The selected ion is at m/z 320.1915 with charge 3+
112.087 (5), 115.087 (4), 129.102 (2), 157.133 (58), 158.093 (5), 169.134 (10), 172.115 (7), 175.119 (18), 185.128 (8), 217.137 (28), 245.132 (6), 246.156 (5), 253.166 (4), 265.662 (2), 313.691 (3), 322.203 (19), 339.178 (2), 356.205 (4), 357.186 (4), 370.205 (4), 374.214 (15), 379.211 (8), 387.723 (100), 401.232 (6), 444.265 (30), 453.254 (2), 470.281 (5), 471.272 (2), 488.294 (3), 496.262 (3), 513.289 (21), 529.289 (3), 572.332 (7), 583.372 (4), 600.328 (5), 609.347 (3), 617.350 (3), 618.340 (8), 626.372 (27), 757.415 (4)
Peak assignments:
  112.087 immonium R-NH3
  157.133 a2
  158.093 y1-NH3
  175.119 y1
  185.128 b2
  217.137 internal LM-CO
  245.132 internal LM
  246.156 y2
  265.662 y4(2+)
  313.691 y5-NH3(2+)
  322.203 y5(2+)
  356.205 y3-H2O
  357.186 y3-NH3
  374.214 y3
  379.211 y6-NH3(2+)
  387.723 y6(2+)
  401.232 internal MLR
  444.265 y7(2+)
  513.289 y4-NH3
  529.289 internal MLRQ
  626.372 y5-NH3
  757.415 y6-NH3
First choice: ALMLRQAR
How sure: confident, 99%
Close rivals: none
Chemical formula: C40H75N15O10S; Share of listed intensity explained: 83%; Cleavages seen: 7 of 7; From protein: DNA repair protein complementing XP-A cells (XPA, P23025); Species: Homo sapiens; Order not fixed by the main ion series: none

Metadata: Organism(s): Homo sapiens. Proteins were cut into peptides with trypsin. How were the ions fragmented? By HCD.